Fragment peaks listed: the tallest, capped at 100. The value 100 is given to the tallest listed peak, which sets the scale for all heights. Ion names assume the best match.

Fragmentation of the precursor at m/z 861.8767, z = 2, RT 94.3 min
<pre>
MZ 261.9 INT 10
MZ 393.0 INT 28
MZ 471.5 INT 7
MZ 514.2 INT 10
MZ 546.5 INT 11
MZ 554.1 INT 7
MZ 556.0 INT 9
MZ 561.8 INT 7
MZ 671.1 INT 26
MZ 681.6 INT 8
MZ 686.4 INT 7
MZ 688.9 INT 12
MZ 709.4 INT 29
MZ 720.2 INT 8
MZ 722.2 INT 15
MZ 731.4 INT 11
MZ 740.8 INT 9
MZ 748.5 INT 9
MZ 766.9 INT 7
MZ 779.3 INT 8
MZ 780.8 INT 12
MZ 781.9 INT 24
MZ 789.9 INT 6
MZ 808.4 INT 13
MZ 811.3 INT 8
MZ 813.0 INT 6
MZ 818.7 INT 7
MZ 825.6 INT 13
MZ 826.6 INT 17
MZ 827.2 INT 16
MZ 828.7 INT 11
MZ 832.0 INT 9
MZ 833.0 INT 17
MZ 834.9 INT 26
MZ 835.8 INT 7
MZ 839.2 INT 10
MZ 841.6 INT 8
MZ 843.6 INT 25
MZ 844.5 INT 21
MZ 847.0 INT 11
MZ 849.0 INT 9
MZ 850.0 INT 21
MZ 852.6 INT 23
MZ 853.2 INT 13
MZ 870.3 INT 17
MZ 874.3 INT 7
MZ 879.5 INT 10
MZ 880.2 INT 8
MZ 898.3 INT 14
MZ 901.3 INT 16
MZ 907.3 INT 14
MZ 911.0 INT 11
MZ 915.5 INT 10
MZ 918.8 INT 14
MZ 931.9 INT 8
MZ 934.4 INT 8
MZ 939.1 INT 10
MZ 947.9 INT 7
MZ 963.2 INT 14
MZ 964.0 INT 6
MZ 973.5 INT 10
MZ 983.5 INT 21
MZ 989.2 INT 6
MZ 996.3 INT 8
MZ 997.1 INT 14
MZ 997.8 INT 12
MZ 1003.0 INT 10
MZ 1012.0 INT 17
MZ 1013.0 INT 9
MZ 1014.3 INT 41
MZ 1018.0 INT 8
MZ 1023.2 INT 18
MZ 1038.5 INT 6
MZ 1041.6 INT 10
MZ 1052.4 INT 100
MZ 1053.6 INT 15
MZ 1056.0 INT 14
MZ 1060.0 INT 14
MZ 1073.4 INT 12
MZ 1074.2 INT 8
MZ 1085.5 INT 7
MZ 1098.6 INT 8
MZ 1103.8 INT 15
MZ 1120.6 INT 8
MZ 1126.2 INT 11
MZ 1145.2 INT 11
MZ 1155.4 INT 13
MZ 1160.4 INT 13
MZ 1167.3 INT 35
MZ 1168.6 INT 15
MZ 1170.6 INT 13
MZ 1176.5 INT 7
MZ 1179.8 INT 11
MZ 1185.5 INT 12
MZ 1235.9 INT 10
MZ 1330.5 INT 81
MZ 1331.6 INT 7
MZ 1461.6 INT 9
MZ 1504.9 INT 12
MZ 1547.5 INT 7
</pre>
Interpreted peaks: b2 (261.9), b3 (393.0), b4 (556.0), b5 (671.1), y6 (709.4), y12++ (731.4), y13-H2O++ (779.3), y7 (808.4), b7-NH3 (898.3), b8-H2O (996.3), b8 (1014.3), y9 (1052.4), y9 isotope (1053.6), b9-NH3 (1160.4), y10 (1167.3), y11 (1330.5), y11 isotope (1331.6), y12 (1461.6)
Rank 1: M[Oxidation]NMYDPFVYEQAAK (probable)
PTMs: oxidation on M1
Molecular formula: C77H111N17O24S2
Precursor mass error: -2.4 ppm
Share of listed intensity explained: 33%
Backbone bonds with an ion: 6 of 13
Organism: Eubacterium maltosivorans
Measured neutral mass: 1721.739 Da
Residues the ladder does not order: M1-N2, P6-F7, Y9-K14

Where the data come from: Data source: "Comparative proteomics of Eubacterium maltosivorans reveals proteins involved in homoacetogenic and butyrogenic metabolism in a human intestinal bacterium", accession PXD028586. Species of origin: Eubacterium maltosivorans. Experimental condition: material: cells; time: late exponential phase. The enzyme used for digestion was trypsin. Data were collected with CID fragmentation on LTQ Orbitrap. Fragment tolerance: 0.5 m/z.